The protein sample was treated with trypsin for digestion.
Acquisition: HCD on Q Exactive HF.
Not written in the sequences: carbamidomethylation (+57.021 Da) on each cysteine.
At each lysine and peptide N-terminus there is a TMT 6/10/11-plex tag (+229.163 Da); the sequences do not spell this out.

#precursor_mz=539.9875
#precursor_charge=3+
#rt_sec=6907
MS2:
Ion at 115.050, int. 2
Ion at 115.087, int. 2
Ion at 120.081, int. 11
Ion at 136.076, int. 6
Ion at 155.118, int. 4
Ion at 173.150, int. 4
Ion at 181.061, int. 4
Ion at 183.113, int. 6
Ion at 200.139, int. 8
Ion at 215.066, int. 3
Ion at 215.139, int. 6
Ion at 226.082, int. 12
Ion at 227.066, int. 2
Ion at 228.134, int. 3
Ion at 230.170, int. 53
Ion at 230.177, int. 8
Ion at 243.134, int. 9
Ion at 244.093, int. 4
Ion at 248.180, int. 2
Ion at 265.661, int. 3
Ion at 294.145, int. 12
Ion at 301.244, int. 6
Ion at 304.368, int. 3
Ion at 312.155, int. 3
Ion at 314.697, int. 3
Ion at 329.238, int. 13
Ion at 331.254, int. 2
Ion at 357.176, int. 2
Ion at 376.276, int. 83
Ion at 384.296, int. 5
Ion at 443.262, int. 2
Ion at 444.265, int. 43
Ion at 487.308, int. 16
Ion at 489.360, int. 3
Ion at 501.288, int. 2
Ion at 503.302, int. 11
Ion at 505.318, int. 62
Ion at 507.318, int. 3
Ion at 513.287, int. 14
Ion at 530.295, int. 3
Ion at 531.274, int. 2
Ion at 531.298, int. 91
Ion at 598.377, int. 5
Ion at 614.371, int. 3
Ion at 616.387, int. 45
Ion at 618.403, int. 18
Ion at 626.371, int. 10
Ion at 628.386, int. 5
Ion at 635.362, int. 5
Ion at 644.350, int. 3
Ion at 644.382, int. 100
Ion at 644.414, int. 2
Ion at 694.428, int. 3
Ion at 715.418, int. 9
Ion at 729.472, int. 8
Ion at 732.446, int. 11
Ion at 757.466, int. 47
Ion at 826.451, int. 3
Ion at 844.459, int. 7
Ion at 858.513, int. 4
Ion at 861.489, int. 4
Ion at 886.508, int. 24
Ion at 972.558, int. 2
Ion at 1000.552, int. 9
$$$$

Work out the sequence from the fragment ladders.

Precursor neutral mass is 1616.941 Da (m/z 539.9875, charge state 3+).

Stepping through the y ions from the C-terminus, beginning from water plus a proton (19.018):
y1 376.276: +357.258 = K(+229.16)
y2 505.318: +129.042 = E
y3 618.403: +113.085 = L/I
y4 732.446: +114.043 = N
y5 861.489: +129.043 = E
Step from the final y ion to the whole peptide (MH+): 756.46 = a gap, left open

b ladder as read from the N-terminus, with a proton (1.007) as the base:
b1 329.238: +328.231 = V with the terminal +229.16
b2 444.265: +115.027 = D
b3 531.298: +87.033 = S
b4 644.382: +113.084 = L/I
b5 757.466: +113.084 = L/I
b6 886.508: +129.042 = E
b7 1000.552: +114.044 = N
Taking water and the last b ion from MH+ leaves 599.39 = a gap, left open

The matching peptide is VDSLLENLEK; 1616.939 Da is its calculated mass. Note that the steps do not separate L from I.

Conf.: very high
Matched peaks: {"200.139": "internal-NL-28", "215.139": "internal-LE-28", "226.082": "internal-EN-18", "228.134": "internal-NL", "230.170": "whole tag", "243.134": "internal-LE", "244.093": "internal-EN", "301.244": "a1", "329.238": "b1", "357.176": "internal-LEN", "376.276": "y1", "444.265": "b2", "487.308": "y2-18", "503.302": "a3", "505.318": "y2", "513.287": "b3-18", "531.298": "b3", "616.387": "a4", "618.403": "y3", "626.371": "b4-18", "644.382": "b4", "715.418": "y4-17", "729.472": "a5", "732.446": "y4", "757.466": "b5", "844.459": "y5-17", "858.513": "a6", "861.489": "y5", "886.508": "b6", "972.558": "a7", "1000.552": "b7"}